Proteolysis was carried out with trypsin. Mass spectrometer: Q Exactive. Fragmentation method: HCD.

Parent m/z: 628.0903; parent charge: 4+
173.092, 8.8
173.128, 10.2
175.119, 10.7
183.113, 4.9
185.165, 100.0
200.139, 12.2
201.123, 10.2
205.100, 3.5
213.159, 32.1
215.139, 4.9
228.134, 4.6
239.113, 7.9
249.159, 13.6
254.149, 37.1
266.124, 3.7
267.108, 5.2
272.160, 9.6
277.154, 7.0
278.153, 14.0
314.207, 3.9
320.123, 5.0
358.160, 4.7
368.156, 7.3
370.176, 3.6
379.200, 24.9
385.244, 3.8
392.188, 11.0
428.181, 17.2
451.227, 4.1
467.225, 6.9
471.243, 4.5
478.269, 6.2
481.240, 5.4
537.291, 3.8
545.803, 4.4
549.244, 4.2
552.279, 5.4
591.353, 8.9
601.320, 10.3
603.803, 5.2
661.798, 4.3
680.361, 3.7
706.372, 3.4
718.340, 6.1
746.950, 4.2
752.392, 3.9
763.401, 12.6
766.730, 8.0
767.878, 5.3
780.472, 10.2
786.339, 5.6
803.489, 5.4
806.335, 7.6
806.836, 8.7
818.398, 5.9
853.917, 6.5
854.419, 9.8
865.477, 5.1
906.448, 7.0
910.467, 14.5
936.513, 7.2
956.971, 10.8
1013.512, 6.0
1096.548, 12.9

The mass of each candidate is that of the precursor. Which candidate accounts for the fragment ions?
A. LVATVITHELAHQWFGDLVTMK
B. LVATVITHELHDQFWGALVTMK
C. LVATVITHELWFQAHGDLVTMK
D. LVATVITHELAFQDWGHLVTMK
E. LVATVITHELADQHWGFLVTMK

Answer: A (LVATVITHELAHQWFGDLVTMK). b and y ions with a match: 13 for A, 9 for B, 11 for C, 9 for D and 9 for E.

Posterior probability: 99%
Annotated peaks: 278.153 -> y2, 379.200 -> y3, 478.269 -> y4, 591.353 -> y5, 706.372 -> y6, 763.401 -> y7, 910.467 -> y8, 1096.548 -> y9, 906.448 -> y15 2+, 956.971 -> y16 2+, 1013.512 -> y17 2+, 213.159 -> b2, 385.244 -> b4, 603.803 -> y10-H2O 2+, 185.165 -> a2, 173.092 -> internal-AT, 173.128 -> internal-TV-CO, 183.113 -> internal-TV-H2O, 201.123 -> internal-TV, 215.139 -> internal-IT, 239.113 -> internal-TH, 254.149 -> internal-VAT-H2O, 266.124 -> internal-HQ, 267.108 -> internal-HE, 272.160 -> internal-VAT, 314.207 -> internal-TVI, 320.123 -> internal-FGD, 368.156 -> internal-THE, 451.227 -> internal-HELA, 481.240 -> internal-ITHE